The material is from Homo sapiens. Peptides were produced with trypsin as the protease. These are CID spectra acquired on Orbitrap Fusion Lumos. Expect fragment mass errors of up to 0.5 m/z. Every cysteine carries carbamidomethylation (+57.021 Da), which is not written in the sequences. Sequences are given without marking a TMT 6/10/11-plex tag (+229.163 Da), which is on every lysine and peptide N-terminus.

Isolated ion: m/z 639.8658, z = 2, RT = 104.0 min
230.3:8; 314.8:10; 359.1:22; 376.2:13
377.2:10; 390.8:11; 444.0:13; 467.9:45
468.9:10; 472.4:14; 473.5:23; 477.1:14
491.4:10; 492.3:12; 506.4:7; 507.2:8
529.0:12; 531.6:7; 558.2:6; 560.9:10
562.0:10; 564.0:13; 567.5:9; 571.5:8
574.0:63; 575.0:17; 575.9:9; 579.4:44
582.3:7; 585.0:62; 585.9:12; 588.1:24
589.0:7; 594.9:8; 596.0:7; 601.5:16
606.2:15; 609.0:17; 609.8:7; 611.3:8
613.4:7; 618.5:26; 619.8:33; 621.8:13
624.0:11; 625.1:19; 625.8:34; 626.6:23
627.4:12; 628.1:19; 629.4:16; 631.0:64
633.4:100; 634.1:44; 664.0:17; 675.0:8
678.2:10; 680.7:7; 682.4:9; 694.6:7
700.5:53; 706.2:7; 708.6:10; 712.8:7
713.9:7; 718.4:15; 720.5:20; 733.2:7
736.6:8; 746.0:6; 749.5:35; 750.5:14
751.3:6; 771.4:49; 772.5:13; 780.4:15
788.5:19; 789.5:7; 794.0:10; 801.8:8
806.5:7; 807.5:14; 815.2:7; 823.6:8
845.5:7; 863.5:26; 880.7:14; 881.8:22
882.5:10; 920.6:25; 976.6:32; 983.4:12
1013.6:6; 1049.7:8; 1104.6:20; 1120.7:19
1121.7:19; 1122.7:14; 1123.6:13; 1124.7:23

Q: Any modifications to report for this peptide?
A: No.

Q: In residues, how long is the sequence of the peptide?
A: 8 residues in total.

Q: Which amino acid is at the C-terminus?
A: Residue: arginine (R).

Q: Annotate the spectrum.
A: 631.0 p-H2O 2+, 700.5 b4, 579.4 y4, 976.6 b6, 863.5 b5, 920.6 y7, 1104.6 b7, 472.4 b2, 807.5 y6, 682.4 b4-H2O, 571.5 b3, 845.5 b5-H2O

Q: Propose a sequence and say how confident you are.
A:
#1 ELVEYLQR (prob. 99%)

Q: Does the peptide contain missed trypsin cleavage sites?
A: There are none.